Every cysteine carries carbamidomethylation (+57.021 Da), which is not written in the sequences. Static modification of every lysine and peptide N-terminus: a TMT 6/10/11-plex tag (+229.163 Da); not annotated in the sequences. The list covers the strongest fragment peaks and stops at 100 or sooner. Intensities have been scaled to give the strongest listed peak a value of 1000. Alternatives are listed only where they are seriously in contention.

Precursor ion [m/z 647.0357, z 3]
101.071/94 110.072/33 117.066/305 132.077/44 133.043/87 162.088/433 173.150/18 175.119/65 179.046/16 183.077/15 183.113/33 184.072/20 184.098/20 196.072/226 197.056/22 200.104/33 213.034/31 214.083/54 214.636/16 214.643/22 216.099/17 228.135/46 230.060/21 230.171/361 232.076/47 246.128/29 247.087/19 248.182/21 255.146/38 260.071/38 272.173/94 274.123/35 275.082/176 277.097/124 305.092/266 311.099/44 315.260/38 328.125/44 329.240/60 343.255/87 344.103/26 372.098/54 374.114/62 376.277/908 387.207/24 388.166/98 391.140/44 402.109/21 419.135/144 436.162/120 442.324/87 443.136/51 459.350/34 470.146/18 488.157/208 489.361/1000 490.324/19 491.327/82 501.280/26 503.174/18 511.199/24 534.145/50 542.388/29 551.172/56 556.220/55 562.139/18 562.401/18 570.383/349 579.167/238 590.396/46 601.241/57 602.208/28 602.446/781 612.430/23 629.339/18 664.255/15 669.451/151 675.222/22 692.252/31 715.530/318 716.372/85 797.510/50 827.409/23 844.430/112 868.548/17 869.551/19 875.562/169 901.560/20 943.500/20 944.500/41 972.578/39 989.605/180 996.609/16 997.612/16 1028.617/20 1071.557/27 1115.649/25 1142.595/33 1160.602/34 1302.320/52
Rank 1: VLQVQAQVQSQTQPR (highly likely, 90%)
Modifications: only the fixed ones; Formula: C80[13C]4H144N25[15N]O26; Intensity explained: 19%; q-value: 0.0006; Taxon: Homo sapiens; Measured neutral mass: 1938.085 Da; Order not shown by the fragments: T12-Q13
Explained peaks: 101.071 -> immonium Q | 175.119 -> y1+ | 230.171 -> whole tag | 255.146 -> y2-NH3+ | 272.173 -> y2+ | 329.240 -> b1+ | 442.324 -> b2+ | 501.280 -> y4+ | 542.388 -> a3+ | 570.383 -> b3+ | 629.339 -> y5+ | 669.451 -> b4+ | 716.372 -> y6+ | 797.510 -> b5+ | 827.409 -> y7-NH3+ | 844.430 -> y7+ | 868.548 -> b6+ | 943.500 -> y8+ | 996.609 -> b7+ | 997.612 -> b7+ isotope | 1071.557 -> y9+ | 1142.595 -> y10+

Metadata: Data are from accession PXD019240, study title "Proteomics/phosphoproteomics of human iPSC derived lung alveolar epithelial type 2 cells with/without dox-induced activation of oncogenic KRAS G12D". Biological source: Homo sapiens. Sample conditions: strain: iPSC line with NKX2-1 GFP and SFTPC tdTomato reporters; material: iPSC-derived alveolar epithelial type 2 cells; genotype: doxycycline-inducible KRAS G12D in AAVS1; extract: whole proteome; tmt mix: doxycycline vs vehicle. Digestion of the proteins employed trypsin. Note that the instrument was Q Exactive HF-X. Note that fragments of known charge are reported as if singly charged.